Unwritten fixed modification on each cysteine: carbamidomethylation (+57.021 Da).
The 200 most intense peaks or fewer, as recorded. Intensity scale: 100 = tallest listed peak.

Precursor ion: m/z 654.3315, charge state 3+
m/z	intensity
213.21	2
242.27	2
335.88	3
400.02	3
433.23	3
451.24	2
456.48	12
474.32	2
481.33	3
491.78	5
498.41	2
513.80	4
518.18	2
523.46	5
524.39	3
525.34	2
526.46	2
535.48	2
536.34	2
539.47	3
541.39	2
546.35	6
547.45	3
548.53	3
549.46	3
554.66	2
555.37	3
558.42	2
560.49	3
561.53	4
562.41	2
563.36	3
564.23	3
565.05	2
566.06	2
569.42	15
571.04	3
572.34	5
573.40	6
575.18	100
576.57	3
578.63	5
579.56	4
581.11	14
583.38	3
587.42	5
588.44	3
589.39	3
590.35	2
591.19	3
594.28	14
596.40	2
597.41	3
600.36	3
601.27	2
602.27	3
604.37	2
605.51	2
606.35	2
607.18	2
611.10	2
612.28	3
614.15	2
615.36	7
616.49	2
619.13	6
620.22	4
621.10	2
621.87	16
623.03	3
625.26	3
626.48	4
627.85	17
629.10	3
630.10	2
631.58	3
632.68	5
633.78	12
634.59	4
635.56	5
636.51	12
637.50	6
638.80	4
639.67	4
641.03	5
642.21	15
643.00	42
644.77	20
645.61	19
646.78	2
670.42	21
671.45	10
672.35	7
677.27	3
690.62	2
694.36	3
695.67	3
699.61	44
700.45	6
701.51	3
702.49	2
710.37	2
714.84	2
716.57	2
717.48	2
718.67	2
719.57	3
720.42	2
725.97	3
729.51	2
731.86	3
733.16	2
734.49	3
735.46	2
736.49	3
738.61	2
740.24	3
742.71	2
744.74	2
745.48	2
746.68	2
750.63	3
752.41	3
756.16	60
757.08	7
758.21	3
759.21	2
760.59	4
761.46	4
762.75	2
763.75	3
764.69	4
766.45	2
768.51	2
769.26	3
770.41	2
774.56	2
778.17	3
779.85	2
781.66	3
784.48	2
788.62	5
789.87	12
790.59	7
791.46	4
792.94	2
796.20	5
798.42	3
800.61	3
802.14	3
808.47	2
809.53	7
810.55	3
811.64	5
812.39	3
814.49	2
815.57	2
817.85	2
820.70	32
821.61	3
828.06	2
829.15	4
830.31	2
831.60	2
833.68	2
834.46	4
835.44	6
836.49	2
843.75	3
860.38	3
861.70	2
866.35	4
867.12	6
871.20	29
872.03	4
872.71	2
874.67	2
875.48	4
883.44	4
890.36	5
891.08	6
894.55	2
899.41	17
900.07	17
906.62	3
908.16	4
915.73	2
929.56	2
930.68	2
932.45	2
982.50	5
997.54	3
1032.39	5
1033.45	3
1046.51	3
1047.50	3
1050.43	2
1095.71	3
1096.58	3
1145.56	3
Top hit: YGTELNQEDLKPPSLEK
Probability: 0.99
Molecular formula: C86H137N21O31 | Calculated monoisotopic mass: 1959.9789 Da | Bonds covered: 7 of 16 | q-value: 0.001 | Neutral mass: 1959.973 Da | Order not shown by the fragments: Y1-G2, Q7-D9, L10-K11, P12-K17
Fragment ions: {"575.18": "y(15)-H2O³⁺", "756.16": "y(13)²⁺", "699.61": "y(12)²⁺", "820.70": "y(14)²⁺", "871.20": "y(15)²⁺", "670.42": "y(6)", "642.21": "y(11)²⁺", "569.42": "y(10)-H2O²⁺", "581.11": "y(15)³⁺", "456.48": "y(8)²⁺", "633.78": "y(11)-H2O²⁺ or y(11)-NH3²⁺", "671.45": "y(6) iso1", "1050.43": "b(9)", "451.24": "b(4)"}

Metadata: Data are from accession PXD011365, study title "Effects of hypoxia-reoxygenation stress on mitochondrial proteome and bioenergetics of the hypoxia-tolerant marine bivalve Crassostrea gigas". Sample: Magallana gigas. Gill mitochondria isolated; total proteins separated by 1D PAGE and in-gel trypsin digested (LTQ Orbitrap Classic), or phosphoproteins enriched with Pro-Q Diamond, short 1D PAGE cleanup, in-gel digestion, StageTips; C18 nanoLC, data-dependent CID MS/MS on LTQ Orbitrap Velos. Sample details: material: gill mitochondria; extract: phosphoprotein-enriched mitochondrial proteins. Digestion: trypsin. Fragment m/z values are accurate only to about 0.5.